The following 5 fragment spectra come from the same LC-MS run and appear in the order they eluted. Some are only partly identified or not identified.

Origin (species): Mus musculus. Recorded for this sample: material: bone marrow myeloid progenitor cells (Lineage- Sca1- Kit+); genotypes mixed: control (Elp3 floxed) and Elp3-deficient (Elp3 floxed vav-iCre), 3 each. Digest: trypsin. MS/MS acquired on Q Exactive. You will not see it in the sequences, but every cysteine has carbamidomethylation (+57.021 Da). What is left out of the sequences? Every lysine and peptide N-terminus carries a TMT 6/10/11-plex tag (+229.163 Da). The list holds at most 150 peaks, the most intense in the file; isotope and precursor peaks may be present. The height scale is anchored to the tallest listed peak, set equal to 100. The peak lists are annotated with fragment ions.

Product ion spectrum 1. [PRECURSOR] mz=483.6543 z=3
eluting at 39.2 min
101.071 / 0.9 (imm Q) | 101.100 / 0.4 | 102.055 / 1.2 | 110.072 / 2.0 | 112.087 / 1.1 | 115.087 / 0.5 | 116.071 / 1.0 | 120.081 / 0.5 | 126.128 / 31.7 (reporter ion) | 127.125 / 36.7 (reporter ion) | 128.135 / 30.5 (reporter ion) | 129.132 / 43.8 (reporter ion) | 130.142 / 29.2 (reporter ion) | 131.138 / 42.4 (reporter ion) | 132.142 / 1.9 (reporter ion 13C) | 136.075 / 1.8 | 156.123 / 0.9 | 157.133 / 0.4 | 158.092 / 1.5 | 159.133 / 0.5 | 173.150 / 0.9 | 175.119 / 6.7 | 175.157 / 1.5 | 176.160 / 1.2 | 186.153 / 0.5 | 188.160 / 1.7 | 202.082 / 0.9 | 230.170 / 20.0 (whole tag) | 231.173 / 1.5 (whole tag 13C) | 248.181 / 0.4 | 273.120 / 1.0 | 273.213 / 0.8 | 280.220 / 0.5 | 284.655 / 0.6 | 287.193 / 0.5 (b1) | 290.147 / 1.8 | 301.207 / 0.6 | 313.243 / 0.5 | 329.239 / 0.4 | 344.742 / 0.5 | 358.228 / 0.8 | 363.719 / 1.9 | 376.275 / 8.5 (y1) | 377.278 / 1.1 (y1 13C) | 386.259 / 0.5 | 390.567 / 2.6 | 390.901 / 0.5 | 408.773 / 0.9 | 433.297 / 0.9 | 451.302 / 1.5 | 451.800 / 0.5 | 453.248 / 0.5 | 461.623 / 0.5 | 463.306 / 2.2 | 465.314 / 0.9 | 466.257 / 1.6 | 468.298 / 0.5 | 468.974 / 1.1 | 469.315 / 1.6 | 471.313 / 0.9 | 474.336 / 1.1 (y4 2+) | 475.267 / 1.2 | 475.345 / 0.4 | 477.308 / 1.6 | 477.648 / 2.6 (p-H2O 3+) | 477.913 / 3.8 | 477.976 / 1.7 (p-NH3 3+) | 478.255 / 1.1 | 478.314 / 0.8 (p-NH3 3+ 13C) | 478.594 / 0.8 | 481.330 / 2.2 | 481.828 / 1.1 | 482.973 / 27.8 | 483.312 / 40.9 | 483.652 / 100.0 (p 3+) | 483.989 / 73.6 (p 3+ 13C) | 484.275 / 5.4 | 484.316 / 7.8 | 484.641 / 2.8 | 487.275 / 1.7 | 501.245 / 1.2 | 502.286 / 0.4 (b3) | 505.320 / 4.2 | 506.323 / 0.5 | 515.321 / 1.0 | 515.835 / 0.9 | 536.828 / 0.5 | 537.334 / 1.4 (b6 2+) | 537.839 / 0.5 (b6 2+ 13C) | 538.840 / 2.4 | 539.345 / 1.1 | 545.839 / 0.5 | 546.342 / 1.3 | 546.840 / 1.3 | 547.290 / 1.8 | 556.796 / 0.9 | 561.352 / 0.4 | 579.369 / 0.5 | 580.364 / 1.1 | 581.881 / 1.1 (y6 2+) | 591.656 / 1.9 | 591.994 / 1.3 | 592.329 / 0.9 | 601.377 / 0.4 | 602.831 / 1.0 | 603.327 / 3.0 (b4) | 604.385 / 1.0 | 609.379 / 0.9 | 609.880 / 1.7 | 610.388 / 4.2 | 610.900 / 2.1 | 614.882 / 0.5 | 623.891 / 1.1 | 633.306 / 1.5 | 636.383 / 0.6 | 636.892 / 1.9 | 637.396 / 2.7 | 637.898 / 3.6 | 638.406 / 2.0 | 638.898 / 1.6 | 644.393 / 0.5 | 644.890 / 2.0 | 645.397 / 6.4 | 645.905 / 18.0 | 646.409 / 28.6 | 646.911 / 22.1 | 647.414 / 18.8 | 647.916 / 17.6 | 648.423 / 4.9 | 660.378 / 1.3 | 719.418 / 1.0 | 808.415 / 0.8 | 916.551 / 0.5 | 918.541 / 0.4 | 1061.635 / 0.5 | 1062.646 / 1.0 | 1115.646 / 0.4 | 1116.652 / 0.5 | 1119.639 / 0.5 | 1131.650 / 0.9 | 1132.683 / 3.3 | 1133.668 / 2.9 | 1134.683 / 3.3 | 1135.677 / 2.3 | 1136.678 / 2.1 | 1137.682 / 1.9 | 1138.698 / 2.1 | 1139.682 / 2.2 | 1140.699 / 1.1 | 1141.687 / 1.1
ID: GSQTIKK, likely, 75%; else anything else, long shot, 25%
Observed mass: 1447.941 Da

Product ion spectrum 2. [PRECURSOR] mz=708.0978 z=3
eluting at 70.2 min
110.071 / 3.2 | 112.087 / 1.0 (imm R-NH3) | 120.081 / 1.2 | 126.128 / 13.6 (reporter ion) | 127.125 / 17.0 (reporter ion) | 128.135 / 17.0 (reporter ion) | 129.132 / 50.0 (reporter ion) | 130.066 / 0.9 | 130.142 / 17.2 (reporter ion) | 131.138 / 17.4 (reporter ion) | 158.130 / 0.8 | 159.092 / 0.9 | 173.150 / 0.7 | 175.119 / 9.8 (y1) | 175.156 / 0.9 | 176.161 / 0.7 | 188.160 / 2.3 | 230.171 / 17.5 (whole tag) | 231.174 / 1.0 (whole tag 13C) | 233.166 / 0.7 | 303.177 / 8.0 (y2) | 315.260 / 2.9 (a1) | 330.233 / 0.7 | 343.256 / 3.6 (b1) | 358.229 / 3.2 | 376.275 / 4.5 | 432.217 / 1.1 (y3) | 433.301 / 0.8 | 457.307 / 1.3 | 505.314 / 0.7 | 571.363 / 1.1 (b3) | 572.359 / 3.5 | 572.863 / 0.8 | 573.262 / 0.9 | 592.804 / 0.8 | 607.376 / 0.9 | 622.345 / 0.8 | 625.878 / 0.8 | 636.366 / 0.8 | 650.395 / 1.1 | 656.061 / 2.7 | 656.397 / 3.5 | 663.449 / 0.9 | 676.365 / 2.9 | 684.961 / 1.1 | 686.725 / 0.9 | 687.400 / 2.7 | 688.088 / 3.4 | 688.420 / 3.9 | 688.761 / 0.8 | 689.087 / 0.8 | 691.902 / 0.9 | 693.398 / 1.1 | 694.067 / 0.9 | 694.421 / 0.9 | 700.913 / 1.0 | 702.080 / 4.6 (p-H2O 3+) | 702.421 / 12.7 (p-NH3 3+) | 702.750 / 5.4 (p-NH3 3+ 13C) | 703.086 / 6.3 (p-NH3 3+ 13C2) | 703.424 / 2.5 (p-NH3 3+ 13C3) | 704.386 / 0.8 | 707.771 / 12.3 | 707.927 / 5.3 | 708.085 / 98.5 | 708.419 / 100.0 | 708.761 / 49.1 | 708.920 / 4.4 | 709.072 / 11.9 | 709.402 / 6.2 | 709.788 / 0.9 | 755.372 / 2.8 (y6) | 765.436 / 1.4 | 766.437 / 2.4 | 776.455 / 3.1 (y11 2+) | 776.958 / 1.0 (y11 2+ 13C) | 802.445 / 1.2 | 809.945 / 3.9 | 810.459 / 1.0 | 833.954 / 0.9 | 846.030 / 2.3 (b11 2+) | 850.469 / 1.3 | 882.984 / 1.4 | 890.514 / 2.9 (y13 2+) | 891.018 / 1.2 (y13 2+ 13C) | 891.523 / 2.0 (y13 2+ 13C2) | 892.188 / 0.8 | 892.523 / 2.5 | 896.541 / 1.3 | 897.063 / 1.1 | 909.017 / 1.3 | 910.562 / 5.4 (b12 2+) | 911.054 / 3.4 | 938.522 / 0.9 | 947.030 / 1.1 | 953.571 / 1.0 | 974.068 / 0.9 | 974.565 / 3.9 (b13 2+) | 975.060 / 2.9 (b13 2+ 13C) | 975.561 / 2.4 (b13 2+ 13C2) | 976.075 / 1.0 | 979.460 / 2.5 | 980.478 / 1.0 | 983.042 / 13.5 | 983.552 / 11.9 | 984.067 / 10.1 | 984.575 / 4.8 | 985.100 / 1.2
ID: IVEGILKRPPEEQR, very likely, 90%
Modified residues: only the fixed ones | Mass error: +1.9 ppm | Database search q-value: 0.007 | Observed mass: 2121.272 Da | Order taken from the database: V2-E3, G4-R8, P9-E11

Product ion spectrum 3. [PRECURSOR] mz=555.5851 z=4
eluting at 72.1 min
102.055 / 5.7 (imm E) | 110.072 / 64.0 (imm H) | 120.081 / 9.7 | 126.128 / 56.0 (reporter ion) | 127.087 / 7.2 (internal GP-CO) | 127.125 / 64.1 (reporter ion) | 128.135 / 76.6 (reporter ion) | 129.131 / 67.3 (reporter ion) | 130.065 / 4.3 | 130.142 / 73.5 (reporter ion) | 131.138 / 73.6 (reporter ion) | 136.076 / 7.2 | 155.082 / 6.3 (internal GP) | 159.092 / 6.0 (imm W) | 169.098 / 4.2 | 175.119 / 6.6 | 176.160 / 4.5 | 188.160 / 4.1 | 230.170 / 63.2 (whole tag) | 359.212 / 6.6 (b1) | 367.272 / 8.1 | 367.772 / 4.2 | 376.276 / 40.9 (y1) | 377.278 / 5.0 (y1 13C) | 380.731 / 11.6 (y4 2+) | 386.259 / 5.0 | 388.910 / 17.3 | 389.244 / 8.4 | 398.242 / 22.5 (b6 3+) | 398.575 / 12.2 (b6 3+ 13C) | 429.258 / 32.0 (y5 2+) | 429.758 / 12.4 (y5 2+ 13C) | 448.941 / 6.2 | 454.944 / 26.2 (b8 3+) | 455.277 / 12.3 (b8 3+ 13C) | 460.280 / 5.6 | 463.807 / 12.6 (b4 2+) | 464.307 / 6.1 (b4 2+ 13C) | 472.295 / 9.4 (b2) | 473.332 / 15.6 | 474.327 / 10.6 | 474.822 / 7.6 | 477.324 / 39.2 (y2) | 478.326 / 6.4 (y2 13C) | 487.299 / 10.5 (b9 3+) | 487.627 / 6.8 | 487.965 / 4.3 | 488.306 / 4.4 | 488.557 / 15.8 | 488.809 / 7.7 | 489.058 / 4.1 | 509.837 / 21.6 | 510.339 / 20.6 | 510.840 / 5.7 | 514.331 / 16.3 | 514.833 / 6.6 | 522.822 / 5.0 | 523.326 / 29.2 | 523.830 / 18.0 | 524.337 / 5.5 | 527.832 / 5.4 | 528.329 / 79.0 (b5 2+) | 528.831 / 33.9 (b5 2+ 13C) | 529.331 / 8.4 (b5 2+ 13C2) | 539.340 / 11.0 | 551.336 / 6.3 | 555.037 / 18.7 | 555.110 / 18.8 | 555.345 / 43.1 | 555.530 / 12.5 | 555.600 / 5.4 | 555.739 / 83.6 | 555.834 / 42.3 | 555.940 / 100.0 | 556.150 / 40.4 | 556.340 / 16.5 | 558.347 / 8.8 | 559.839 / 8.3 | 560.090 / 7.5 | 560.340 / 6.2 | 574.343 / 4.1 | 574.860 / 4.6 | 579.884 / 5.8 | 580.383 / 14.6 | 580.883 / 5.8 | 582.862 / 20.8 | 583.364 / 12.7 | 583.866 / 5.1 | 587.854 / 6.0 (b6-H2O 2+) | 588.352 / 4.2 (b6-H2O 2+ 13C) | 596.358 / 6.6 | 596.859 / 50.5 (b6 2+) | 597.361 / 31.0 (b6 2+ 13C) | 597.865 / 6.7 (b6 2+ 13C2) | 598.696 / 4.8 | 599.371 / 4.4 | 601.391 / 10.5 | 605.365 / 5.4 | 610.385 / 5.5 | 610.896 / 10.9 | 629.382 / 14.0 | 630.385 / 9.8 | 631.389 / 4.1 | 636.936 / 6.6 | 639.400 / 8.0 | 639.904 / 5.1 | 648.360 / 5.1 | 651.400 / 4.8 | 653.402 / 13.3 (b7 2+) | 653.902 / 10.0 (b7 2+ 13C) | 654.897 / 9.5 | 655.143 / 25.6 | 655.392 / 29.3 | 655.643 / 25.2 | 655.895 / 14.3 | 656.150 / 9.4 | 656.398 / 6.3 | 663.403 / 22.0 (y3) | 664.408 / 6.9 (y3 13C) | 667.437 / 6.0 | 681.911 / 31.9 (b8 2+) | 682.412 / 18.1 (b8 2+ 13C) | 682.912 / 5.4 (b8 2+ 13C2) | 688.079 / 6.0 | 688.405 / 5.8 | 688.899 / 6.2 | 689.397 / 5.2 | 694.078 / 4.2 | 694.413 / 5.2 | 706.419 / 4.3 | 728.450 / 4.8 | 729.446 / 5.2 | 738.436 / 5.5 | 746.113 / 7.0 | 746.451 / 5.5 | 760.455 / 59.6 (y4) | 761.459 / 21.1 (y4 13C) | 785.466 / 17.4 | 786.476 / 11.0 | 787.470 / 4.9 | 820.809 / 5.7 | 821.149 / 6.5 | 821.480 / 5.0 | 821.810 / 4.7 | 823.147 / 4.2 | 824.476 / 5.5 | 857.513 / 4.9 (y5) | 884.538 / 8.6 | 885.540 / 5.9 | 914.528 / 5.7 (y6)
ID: EIPKEHLGPPWTK, near certain, 99%
Modified residues: only the fixed ones | Mass error: +1.4 ppm | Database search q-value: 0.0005 | Observed mass: 2218.311 Da | Order taken from the database: P3-K4

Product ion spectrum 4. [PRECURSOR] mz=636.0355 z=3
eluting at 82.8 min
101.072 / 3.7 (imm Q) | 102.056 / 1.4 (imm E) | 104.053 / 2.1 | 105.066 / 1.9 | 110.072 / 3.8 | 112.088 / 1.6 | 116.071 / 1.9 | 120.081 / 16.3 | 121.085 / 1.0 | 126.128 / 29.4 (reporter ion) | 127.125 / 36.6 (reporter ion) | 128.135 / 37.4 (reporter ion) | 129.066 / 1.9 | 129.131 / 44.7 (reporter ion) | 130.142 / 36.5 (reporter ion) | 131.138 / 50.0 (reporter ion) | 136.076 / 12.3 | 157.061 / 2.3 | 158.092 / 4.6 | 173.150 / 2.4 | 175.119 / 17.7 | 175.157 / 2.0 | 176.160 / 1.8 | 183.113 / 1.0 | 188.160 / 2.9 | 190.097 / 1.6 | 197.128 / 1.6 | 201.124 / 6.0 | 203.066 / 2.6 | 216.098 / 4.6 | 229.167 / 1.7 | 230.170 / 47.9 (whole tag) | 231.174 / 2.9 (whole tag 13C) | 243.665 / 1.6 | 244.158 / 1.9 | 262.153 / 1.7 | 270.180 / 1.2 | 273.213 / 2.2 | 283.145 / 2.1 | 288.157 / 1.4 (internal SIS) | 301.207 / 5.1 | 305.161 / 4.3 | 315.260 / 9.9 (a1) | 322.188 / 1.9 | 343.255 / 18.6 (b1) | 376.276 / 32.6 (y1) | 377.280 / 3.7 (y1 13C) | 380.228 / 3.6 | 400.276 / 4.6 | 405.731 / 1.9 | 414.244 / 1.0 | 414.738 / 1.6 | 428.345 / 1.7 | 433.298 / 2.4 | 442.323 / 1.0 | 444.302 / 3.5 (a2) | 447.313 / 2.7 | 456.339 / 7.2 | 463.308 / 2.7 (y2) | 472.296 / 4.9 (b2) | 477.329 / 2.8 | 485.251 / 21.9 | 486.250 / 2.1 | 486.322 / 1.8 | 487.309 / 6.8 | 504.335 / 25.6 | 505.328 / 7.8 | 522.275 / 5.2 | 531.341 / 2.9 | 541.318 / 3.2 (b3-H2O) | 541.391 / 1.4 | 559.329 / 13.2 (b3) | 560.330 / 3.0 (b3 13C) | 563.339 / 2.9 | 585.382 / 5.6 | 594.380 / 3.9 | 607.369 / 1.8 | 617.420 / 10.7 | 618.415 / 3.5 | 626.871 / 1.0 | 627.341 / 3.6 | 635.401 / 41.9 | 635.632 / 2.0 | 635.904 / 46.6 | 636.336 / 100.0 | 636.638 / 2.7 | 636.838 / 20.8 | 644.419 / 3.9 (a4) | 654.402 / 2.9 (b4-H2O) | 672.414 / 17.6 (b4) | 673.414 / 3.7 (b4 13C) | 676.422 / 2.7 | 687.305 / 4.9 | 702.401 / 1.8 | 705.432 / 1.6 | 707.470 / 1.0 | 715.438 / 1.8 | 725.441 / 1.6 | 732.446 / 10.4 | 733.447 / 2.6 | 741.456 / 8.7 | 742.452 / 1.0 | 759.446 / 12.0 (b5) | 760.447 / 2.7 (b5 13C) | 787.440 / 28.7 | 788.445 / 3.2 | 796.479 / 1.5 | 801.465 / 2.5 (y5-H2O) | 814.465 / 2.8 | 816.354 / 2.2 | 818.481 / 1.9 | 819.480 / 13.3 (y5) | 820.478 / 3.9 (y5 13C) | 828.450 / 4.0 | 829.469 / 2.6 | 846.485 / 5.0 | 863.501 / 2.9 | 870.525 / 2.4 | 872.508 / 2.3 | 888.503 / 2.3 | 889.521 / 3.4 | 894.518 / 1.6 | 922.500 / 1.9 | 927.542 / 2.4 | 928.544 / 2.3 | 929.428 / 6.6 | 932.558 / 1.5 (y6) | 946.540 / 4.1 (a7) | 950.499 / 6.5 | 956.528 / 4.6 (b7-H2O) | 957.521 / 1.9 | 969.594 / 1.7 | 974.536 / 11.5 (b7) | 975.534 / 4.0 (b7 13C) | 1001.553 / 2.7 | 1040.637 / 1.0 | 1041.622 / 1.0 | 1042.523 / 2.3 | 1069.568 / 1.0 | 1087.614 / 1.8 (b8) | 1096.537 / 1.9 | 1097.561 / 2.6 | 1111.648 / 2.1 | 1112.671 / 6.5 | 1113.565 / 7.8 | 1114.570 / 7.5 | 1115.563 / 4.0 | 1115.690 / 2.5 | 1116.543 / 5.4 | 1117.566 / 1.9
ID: IESISQSLQDLSK, toss-up, 45%; else IESSIQSLQDLSK, long shot, 30%; else anything else, long shot, 25%
These differ by one swap of neighbours.
Observed mass: 1905.085 Da
Apparently also in the isolation window: LLESDYFR [z=2] - 175.12: y1; 322.19: y2; 456.34: b2; 485.25: y3; 585.38: b3; 687.31: y5; 787.44: b5; 816.35: y6; 950.50: b6

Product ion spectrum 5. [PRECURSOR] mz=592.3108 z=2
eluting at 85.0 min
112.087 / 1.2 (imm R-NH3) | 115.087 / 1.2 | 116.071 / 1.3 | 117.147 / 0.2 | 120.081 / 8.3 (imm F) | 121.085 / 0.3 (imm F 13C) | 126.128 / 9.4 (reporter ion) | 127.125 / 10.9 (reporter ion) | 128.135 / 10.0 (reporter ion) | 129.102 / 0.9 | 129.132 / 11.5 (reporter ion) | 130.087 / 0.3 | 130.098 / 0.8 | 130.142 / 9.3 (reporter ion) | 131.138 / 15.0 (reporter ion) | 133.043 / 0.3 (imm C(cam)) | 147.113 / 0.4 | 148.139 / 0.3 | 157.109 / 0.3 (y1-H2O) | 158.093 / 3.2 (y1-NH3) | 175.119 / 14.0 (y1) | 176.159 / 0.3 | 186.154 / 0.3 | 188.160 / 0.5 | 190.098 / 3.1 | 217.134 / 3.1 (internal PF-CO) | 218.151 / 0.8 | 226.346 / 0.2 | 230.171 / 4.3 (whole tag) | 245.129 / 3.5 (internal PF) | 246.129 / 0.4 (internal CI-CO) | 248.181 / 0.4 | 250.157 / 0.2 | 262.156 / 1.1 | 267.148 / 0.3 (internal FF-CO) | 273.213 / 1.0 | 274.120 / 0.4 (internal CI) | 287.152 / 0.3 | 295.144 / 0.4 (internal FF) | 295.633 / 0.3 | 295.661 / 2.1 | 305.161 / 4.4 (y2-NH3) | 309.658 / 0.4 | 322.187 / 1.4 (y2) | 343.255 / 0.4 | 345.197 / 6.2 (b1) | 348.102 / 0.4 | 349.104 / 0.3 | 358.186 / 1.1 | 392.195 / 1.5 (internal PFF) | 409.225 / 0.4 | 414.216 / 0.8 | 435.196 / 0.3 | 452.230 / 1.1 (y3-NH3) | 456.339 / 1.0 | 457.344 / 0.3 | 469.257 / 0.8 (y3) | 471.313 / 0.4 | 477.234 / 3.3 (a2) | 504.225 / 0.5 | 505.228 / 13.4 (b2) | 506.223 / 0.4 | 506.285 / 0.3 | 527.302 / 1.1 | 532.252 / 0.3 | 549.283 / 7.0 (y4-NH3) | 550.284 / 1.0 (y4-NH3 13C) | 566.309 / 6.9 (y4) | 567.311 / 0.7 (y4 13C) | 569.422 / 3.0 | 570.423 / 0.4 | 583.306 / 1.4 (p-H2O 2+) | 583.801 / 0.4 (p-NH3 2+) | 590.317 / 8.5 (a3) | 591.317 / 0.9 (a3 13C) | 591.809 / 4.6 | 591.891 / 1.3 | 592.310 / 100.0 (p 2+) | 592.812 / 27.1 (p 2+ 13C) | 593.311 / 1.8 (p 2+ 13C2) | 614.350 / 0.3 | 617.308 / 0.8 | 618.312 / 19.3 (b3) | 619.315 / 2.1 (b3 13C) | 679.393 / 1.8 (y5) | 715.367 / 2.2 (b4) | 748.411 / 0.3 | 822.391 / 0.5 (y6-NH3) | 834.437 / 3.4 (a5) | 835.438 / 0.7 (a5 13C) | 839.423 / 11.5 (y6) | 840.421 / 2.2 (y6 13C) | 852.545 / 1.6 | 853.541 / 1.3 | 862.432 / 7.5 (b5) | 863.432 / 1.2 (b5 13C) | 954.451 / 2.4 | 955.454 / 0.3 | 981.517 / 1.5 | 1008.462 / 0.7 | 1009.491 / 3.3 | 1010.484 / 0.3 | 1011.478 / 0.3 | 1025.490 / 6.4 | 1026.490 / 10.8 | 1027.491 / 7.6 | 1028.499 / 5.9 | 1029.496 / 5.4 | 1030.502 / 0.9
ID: DCIPFFR, near certain, 99%
Modified residues: only the fixed ones | Mass error: +1.0 ppm | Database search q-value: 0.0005 | Observed mass: 1182.607 Da | Order taken from the database: none